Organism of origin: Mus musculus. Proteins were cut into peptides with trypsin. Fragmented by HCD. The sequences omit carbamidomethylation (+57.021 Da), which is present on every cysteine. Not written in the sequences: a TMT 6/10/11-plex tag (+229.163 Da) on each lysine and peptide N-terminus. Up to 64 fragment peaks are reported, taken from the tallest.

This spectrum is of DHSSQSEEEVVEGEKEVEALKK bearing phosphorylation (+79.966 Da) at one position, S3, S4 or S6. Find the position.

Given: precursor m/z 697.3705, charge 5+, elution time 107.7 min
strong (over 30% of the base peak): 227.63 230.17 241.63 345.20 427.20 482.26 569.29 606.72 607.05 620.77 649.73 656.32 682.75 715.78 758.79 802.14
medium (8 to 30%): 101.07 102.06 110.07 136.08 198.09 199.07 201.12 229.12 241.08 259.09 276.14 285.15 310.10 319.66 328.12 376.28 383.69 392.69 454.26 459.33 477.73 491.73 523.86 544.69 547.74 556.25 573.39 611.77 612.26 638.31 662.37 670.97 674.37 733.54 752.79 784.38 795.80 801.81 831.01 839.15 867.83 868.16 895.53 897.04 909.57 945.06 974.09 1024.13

Assigned site S6: DHSSQS[Phospho]EEEVVEGEKEVEALKK. Evidence: b5++ at 392.69, b4 at 656.32 and b5 at 784.38. Fits S6. Does not fit S4. The ions b3 at 569.29, b4 at 656.32 and b5 at 784.38 fit S6 and not S3.

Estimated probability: 0.95
Next best: DHSS[Phospho]QSEEEVVEGEKEVEALKK (prob. 0.05)
Fragment assignments under the best match: y12+++ (682.75); y11+++ (649.73); whole tag (230.17); y10+++ iso1 (607.05); b2 (482.26); y13+++ (715.78); b1 (345.20); b6-H3PO4++ (427.20); y10+++ (606.72); b2++ (241.63); y14+++ (758.79); y15+++ iso1 (802.14); b9-H3PO4++ (620.77); b4 (656.32); b3 (569.29); b7-H3PO4++ (491.73); b8-H3PO4++ (556.25); y4++ (459.33); b3-H2O++ (276.14); y1 (376.28); y15+++ (801.81); Q immonium (101.07); b4-H2O++ (319.66); b5 (784.38); a2 (454.26); E immonium (102.06); y8+++ (544.69); b5++ (392.69); b3++ (285.15); H immonium (110.07); y6++ (573.39); b4-H2O (638.31); internal EE (259.09); b5-H2O++ (383.69); y11++ (974.09); y10++ (909.57); internal EV-CO (201.12); internal EV (229.12); y2 (733.54); internal EE-H2O (241.08); y5++ (523.86)